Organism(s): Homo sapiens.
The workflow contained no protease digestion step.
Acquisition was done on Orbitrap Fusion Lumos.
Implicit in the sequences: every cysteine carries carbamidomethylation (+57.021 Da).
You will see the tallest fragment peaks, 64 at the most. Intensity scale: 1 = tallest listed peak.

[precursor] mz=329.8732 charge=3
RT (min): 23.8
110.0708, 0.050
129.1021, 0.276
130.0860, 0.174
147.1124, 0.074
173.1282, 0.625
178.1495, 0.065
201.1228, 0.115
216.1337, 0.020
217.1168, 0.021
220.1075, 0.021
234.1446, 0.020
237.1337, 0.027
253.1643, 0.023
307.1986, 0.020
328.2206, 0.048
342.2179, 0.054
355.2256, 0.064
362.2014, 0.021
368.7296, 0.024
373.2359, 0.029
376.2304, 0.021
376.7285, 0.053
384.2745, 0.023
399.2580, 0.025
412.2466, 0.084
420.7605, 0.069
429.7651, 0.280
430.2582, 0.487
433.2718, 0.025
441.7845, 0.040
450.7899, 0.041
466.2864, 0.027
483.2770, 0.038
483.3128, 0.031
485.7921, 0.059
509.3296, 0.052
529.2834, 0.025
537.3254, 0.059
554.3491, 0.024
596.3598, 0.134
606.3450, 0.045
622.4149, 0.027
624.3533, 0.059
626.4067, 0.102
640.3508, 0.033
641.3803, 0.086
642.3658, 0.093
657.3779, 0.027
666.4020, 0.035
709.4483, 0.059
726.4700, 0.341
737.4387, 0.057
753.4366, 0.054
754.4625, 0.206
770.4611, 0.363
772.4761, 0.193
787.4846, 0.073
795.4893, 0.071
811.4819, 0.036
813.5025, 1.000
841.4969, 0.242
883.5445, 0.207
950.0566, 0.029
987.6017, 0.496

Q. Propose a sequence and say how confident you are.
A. SLLRRGASK
Chance of being right: 99%

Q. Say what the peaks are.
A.
129.10 y1-H2O
130.09 y1-NH3
147.11 y1
173.13 a2
201.12 b2
216.13 y2-H2O
217.12 y2-NH3
234.14 y2
342.22 b6++
362.20 y4
368.73 b7-H2O++
412.25 b8-H2O++
441.78 y8-H2O++
450.79 y8++
483.31 int. LRRG
626.41 b5
657.38 y6-NH3
666.40 b6-NH3
726.47 a7
737.44 b7-NH3
754.46 b7
770.46 y7-NH3
787.48 y7
813.50 a8
841.50 b8
883.54 y8-NH3
987.60 precursor

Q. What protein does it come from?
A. Nuclear mitotic apparatus protein 1 (NUMA1, Q14980), residues 2062 to 2070.

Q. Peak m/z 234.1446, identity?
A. The peak at m/z 234.1446 is the ion y2, which here means the last 2 residues (SK), charge 1+.

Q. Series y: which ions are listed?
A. y1, y2, y4, y7 and y8.